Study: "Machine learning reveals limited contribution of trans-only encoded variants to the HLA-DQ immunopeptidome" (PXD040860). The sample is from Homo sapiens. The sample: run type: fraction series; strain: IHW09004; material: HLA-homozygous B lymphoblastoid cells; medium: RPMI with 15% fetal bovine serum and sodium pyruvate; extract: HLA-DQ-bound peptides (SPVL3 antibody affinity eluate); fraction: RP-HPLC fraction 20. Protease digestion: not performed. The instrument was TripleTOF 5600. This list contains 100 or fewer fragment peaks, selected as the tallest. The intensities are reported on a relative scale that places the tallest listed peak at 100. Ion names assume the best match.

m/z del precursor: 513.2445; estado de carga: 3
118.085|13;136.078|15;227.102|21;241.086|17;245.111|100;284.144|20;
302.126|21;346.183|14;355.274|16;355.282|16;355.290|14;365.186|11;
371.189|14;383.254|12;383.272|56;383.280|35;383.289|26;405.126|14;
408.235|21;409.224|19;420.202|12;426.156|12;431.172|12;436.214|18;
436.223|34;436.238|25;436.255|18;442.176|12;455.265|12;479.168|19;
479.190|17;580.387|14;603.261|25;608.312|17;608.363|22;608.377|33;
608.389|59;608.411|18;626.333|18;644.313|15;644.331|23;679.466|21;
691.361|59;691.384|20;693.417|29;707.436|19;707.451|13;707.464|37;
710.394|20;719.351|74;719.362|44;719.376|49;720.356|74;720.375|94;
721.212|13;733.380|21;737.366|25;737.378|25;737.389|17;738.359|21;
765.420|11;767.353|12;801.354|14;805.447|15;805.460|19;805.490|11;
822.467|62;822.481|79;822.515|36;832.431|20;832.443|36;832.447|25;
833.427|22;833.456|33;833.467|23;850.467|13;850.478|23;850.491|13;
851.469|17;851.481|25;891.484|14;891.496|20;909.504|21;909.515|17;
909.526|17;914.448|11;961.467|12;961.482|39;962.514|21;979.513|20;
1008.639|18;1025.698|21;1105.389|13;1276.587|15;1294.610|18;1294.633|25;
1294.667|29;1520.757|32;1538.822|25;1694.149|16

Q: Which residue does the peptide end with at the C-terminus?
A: Glutamate, written E.

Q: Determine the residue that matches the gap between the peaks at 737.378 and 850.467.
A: The step is 113.089; leucine or isoleucine (L/I) has residue mass 113.084 and matches it.

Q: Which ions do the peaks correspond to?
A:
245.111  y2
431.172  y4
801.354  y7
227.102  b2
737.378  b6
850.467  b7
979.513  b8
1294.610  y11-NH3
365.186  b3-H2O
436.223  b4-H2O
719.362  b6-H2O
720.356  b6-NH3
832.447  b7-H2O
833.427  b7-NH3
961.482  b8-H2O
1276.587  b11-NH3

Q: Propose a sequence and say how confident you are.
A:
- EPRAPWIEQEGPE, probability 99%

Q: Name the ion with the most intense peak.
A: m/z 245.111, ion y2, the last 2 residues (PE), charge 1+.

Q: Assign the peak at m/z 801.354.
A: Identity of m/z 801.354: y7 - the last 7 residues (IEQEGPE), charge 1+.

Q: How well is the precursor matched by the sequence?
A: Calc. m/z 513.2476, error -6.0 ppm.

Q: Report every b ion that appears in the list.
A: b2, b6, b7 and b8.